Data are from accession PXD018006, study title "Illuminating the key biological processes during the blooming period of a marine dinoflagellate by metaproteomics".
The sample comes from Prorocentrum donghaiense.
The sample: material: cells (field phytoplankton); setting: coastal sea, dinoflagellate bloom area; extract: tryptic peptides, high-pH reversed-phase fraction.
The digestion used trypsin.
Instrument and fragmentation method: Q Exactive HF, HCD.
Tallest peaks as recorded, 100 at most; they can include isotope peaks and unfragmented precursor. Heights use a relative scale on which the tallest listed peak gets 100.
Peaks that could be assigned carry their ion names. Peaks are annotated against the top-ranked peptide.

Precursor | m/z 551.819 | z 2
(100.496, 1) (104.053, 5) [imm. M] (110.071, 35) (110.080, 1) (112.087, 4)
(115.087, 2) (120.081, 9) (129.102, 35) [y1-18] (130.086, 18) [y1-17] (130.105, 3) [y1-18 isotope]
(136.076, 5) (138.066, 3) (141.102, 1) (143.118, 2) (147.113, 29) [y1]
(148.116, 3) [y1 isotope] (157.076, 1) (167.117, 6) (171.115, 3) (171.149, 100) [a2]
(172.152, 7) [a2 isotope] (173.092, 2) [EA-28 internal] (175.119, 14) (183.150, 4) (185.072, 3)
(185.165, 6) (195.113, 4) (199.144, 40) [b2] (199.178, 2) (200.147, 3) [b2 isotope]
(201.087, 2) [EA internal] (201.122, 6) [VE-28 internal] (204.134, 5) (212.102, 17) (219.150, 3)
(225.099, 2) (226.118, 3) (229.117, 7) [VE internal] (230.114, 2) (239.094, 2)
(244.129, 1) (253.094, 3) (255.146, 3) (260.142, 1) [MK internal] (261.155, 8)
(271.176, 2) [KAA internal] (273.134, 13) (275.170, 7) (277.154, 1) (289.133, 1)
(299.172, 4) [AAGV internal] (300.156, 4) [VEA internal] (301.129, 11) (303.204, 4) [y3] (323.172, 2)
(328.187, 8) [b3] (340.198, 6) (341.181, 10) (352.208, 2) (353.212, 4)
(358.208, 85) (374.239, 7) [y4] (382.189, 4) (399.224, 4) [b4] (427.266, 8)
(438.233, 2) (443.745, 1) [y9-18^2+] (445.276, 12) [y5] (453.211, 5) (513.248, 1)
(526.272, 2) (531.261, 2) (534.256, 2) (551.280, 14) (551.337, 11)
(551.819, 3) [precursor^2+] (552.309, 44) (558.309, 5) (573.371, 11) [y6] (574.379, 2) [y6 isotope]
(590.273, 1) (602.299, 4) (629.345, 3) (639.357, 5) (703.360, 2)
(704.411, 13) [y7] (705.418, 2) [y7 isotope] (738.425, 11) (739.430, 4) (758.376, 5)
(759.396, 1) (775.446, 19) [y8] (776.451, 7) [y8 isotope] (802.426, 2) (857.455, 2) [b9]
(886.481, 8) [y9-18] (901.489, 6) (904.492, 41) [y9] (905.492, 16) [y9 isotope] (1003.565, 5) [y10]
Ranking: {"VVEAMKAAGVK": "99%"}
Modified residues: none; Elemental formula: C48H87N13O14S; Bonds covered: 10 of 10; Protein match: Dienelactone hydrolase domain-containing protein (PCOR1329_LOCUS12258, A0ABN9QKR5); Position in protein: 149-159; Precursor neutral mass: 1101.623 Da